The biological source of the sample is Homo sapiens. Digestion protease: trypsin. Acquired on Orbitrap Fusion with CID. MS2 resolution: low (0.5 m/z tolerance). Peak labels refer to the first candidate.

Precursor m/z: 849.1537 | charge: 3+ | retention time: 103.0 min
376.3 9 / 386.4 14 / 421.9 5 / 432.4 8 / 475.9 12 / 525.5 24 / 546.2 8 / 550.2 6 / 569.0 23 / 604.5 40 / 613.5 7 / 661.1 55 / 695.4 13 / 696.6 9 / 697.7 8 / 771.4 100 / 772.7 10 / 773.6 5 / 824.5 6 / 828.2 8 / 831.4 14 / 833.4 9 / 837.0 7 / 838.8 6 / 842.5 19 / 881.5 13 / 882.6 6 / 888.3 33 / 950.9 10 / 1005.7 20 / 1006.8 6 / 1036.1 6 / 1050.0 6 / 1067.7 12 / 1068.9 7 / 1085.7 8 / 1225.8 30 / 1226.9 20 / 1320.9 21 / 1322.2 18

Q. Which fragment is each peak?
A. y1 = 376.3, y2 = 546.2, y4 = 771.4, y5 = 842.5, y5^2 = 421.9, y6 = 1005.7, y9 = 1320.9, y9^2 = 661.1, y13^2 = 833.4, b5 = 695.4, b7 = 881.5, b9 = 1067.7, b11 = 1225.8, b11^2 = 613.5, b16^2 = 888.3, b19^2 = 1085.7, b10-H2O^2 = 569.0, b11-H2O^2 = 604.5, y4^2 or a2 = 386.4, y6 iso1 = 1006.8, b11 iso1 = 1226.9

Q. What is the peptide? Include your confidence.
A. (+229.16)-PSPAISVSVSAPAFYAPQK(+42.01)K(+229.16)
Conf.: confident
Competing matches: none close

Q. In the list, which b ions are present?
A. b5, b7, b9, b11, b16 and b19.

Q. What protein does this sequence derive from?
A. Zyxin (ZYX, Q15942), residues 6 to 25.